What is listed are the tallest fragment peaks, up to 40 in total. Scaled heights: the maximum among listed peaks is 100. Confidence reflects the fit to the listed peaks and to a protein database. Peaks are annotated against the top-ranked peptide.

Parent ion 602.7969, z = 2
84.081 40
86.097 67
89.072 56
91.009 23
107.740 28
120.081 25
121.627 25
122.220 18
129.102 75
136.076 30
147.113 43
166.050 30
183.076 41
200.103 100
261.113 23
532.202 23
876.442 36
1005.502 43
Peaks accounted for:
y1 147.11
y8 876.44
y9 1005.50
b2 200.10
y1-H2O 129.10
b2-NH3 183.08
imm K-NH3 84.08
Assignment: AQEVDADMVVK, 0.90
Molecular formula: C50H85N13O19S
Precursor mass error: -1.1 ppm
Matched intensity: 52%
Cleavages seen: 3 of 10
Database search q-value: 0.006
From protein: Pentafunctional AROM polypeptide (ASPBRDRAFT_506980, A0A1L9UP61)
Location: 1505-1515
Species: Aspergillus brasiliensis
Order not fixed by the main ion series: A1-Q2, V4-V10

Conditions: The material is from Aspergillus brasiliensis CBS 101740. The enzyme used for digestion was trypsin. Run on Q Exactive HF.